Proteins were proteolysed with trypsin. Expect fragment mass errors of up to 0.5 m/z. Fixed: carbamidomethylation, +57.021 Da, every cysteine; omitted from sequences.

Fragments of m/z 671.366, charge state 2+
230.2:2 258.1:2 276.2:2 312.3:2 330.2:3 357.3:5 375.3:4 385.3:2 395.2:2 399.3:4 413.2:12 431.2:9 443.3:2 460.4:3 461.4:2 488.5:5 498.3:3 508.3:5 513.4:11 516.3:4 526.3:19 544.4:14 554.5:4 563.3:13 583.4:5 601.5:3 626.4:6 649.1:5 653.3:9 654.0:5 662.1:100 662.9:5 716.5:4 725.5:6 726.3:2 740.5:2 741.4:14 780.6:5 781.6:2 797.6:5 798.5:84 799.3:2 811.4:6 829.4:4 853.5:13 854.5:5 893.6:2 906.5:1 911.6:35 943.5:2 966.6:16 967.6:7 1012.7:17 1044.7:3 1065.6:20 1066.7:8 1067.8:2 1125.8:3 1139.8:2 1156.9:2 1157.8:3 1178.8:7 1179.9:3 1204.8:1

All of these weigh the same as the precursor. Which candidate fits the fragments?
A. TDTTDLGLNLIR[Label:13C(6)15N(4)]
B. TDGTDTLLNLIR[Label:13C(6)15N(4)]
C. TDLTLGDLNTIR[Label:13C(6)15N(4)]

The answer is C.

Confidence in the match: 99%
Peak labels: 312.3 b3-18; 330.2 b3; 399.3 y3; 413.2 b4-18; 431.2 b4; 513.4 y4; 516.3 a5; 526.3 b5-18; 544.4 b5; 563.3 y10^2; 583.4 b6-18; 601.5 b6; 626.4 y5; 662.1 p-18^2; 716.5 b7; 741.4 y6; 780.6 y7-18; 798.5 y7; 811.4 b8-18; 829.4 b8; 911.6 y8; 943.5 b9; 1012.7 y9; 1044.7 b10; 1125.8 y10; 1139.8 b11-18; 1157.8 b11